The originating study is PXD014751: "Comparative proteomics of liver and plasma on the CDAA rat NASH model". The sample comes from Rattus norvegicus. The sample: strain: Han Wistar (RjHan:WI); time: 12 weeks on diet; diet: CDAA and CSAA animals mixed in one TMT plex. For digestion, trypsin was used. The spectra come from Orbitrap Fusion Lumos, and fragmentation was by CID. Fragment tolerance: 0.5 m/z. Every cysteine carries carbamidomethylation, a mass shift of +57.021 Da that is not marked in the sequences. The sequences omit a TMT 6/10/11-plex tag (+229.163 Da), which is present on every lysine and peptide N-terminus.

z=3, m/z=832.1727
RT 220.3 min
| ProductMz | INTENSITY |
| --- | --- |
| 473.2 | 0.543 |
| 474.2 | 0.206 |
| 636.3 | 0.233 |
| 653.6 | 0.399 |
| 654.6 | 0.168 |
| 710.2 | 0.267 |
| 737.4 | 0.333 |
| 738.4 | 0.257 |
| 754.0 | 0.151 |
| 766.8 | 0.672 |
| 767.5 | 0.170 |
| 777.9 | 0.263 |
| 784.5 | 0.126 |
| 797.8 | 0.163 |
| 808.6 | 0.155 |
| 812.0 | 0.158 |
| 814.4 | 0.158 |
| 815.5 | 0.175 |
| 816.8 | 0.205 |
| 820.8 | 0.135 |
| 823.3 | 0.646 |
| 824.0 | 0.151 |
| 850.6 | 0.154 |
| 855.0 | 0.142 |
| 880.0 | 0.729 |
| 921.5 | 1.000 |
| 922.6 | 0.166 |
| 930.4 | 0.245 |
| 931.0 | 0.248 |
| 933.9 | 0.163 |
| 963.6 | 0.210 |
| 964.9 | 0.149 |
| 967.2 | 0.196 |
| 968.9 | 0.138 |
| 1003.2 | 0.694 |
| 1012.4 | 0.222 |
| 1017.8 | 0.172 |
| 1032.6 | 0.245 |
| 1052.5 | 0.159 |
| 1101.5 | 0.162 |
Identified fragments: y2 473.2; y2+i 474.2; y3 636.3; b7(2+) 653.6; b8(2+) 710.2; y4 737.4; b9(2+) 766.8; b10(2+) 823.3; y5 850.6; b11(2+) 880.0; b12(2+) 930.4; y6 963.6
Sequence: FVVKEEDLILLTYPK (0.85); alternatively FVVKEEDLIILTYPK (0.10)
Chemical formula: C111[13C]12H199N20[15N]3O30; Bonds covered: 7 of 14